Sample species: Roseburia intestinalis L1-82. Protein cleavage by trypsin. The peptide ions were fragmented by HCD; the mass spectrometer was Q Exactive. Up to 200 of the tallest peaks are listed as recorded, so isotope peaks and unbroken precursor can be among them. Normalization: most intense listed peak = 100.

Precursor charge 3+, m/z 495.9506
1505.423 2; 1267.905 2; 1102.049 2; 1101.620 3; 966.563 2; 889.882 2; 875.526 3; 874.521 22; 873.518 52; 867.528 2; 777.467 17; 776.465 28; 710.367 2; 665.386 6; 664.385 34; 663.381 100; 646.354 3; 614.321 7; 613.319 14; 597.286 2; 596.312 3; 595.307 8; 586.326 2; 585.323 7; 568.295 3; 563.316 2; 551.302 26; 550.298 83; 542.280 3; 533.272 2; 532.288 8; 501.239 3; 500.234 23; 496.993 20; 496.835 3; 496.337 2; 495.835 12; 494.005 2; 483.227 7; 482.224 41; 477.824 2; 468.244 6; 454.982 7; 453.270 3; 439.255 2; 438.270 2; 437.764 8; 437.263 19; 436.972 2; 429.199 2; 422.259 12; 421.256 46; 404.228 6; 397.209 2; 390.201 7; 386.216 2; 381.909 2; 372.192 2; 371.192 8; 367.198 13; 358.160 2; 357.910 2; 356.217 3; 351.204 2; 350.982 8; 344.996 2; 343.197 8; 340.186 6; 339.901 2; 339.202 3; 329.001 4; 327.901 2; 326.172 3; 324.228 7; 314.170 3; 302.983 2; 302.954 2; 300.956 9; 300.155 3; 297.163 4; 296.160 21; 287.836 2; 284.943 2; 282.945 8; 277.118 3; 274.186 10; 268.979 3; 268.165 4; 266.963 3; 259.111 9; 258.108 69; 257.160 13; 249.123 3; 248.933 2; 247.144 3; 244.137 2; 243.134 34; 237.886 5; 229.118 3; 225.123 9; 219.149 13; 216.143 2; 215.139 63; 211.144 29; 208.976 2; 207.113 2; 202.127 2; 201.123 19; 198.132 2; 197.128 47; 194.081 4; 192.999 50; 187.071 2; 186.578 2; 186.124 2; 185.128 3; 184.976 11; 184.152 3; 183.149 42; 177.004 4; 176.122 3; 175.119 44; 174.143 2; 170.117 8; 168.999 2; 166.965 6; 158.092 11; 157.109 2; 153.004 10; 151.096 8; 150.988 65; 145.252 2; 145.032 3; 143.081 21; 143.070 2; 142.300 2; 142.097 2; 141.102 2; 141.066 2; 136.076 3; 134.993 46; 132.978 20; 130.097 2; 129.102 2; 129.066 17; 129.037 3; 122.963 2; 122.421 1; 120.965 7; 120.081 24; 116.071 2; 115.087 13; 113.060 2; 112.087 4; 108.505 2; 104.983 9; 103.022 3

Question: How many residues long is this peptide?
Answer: The peptide is 13 residues long.

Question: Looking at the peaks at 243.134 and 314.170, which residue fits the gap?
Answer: Spacing 71.036 -> alanine (A), residue mass 71.037.

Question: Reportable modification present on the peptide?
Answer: The answer is no.

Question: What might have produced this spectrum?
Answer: EIAADLPLLEFVR (confident)

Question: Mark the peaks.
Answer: imm. R-NH3 112.09; internal AA-CO 115.09; imm. F 120.08; internal AA 143.08; y1-H2O 157.11; y1-NH3 158.09; y1 175.12; y1+i 176.12; internal LP-CO 183.15; internal LP-CO+i 184.15; internal IA 185.13; internal AD 187.07; internal DL-CO 201.12; internal DL-CO+i 202.13; internal LP 211.14; a2 215.14; a2+i 216.14; internal FV-CO 219.15; b2-H2O 225.12; internal DL 229.12; b2 243.13; b2+i 244.14; internal FV 247.14; internal EF-CO 249.12; y2-NH3 257.16; internal AAD 258.11; internal AAD+i 259.11; y2 274.19; internal EF 277.12; b3-H2O 296.16; b3-H2O+i 297.16; internal ADL 300.16; b3 314.17; internal LPL 324.23; internal DLP 326.17; internal LLE 356.22; b4-H2O 367.20; internal IAAD 371.19; internal LEF-H2O 372.19; internal LEF 390.20; internal ADLP 397.21; y3-NH3 404.23; y3 421.26; y3+i 422.26; y7^2 437.26; y7^2+i 437.76; y7^2+2i 438.27; internal DLPL 439.26; internal PLLE 453.27; b5-H2O 482.22; b5-H2O+i 483.23; b5 500.23; b5+i 501.24; y4-H2O 532.29; y4-NH3 533.27; y4 550.30; y4+i 551.30; a6 585.32; a6+i 586.33; b6-H2O 595.31; b6-H2O+i 596.31; b6 613.32; b6+i 614.32; y5-NH3 646.35; y5 663.38; y5+i 664.39; y5+2i 665.39; b7 710.37; y6 776.47; y6+i 777.47; y7 873.52; y7+i 874.52; y7+2i 875.53; y9 1101.62

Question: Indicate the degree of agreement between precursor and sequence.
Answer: Error +4.1 ppm vs. calculated m/z 495.9486.

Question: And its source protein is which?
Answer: 2Fe-2S iron-sulfur cluster-binding domain protein (cutS, C7GE77), residues 15 to 27.